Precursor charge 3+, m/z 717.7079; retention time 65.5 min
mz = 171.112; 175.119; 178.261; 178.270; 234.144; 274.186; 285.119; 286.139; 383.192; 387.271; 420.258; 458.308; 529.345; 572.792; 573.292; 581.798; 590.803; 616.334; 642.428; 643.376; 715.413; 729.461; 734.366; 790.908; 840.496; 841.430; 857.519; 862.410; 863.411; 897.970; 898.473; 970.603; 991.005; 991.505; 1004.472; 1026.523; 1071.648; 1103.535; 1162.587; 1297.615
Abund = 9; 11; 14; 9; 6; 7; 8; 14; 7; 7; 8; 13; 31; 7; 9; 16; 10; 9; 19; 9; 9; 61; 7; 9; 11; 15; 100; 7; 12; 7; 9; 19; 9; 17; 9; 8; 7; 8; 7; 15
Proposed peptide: VADALTLAVGHVDDMPQALSK (0.99)
Mods: none
Molecular formula: C93H155N25O31S
Precursor error: -1.1 ppm
Backbone bonds with an ion: 12 of 20
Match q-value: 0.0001
Protein: Hemoglobin subunit alpha (HBA, P63111)
Residues: 63-83
Precursor neutral mass: 2150.102 Da
Residues whose order the peaks leave open: A8-V9, G10-H11, D13-M15, P16-L19, S20-K21
Labelled peaks:
* 234.144 = y2
* 643.376 = y6
* 1004.472 = y9
* 1103.535 = y10
* 1297.615 = y12
* 734.366 = y14++
* 790.908 = y15++
* 841.430 = y16++
* 897.970 = y17++
* 991.005 = y19++
* 1026.523 = y20++
* 171.112 = b2
* 286.139 = b3
* 898.473 = y17++ iso1
* 991.505 = y19++ iso1
Apparently also in the isolation window: QYKPVVYSNTIQSLAAIVR (3+, m/z 717.40): y1 175.119, y2 274.186, y3 387.271, y4 458.308, y5 529.345, y6 642.428, b6 715.413, y7 729.461, y8 857.519, y9 970.603, y10 1071.648

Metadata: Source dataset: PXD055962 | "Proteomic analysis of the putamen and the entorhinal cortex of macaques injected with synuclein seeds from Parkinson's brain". Sample details: organism: Papio (baboon). Enzyme: trypsin. Peptides were fragmented with HCD and the spectra were recorded on Orbitrap Fusion Lumos.